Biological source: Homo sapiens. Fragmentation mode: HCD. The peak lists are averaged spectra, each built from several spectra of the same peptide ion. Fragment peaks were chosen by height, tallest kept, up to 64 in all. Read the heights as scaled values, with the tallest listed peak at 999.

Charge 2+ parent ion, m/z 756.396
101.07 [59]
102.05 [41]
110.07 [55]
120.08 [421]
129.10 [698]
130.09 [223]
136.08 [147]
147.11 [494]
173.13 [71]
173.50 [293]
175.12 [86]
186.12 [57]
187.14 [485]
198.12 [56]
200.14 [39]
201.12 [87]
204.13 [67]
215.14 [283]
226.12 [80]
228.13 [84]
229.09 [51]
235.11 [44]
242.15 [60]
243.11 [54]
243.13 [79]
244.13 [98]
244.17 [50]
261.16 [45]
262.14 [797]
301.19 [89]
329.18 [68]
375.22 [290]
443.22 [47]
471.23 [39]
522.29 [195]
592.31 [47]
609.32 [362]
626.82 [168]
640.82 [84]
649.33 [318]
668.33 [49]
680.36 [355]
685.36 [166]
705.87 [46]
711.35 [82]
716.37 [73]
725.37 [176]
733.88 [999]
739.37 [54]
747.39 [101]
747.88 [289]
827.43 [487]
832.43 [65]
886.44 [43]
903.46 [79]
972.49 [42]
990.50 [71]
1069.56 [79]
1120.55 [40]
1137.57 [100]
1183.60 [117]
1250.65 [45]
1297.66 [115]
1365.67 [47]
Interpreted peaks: 147.11: y1, 262.14: y2, 375.22: y3, 522.29: y4, 609.32: y5, 680.36: y6, 827.43: y7, 685.36: b6, 832.43: b7, 903.46: b8, 990.50: b9, 1137.57: b10, 1250.65: b11, 1365.67: b12, 129.10: y1-H2O, 130.09: y1-NH3, 244.13: y2-H2O, 198.12: b2-H2O, 668.33: b6-NH3, 886.44: b8-NH3, 972.49: b9-H2O, 747.39: prec-H2O^2, 747.88: prec-NH3^2, 173.13: internal SL-CO, 200.14: internal LN-CO, 201.12: internal SL, 228.13: internal LN, 229.09: internal NN, 235.11: internal SF, 243.11: internal NQ, 261.16: internal FI, 101.07: imm Q, 120.08: imm F
Sequence: KSLNNQFASFIDK 99%
Mods: none
Chemical formula: C68H106N18O21
Explained intensity: 58%
Bond coverage: 7 of 12